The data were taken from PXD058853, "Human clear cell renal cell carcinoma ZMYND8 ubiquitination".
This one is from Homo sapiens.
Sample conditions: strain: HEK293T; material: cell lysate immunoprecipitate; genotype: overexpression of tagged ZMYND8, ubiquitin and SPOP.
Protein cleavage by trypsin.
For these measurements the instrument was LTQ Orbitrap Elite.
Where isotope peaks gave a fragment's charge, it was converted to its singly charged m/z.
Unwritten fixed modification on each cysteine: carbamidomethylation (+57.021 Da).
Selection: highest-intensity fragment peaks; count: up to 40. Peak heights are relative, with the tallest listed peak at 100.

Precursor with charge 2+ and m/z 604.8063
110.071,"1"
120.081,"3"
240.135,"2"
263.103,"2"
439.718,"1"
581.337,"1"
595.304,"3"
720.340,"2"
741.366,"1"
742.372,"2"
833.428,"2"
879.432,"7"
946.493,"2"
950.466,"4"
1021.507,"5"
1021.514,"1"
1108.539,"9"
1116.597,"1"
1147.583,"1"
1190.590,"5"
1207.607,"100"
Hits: {"FDLLEDIESK": "fairly confident"}
Modified residues: none
Calculated mass: 1207.5972 Da
Precursor mass error: +0.7 ppm
Protein match: X-ray repair cross-complementing protein 5 (XRCC5, P13010)
Species: Homo sapiens
Peptide ends: one end was not made by the enzyme
Order not shown by the fragments: F1-D2, E5-K10
Matched peaks:
120.081 → immonium F
720.340 → y(6)
833.428 → y(7)
946.493 → y(8)
263.103 → b(2)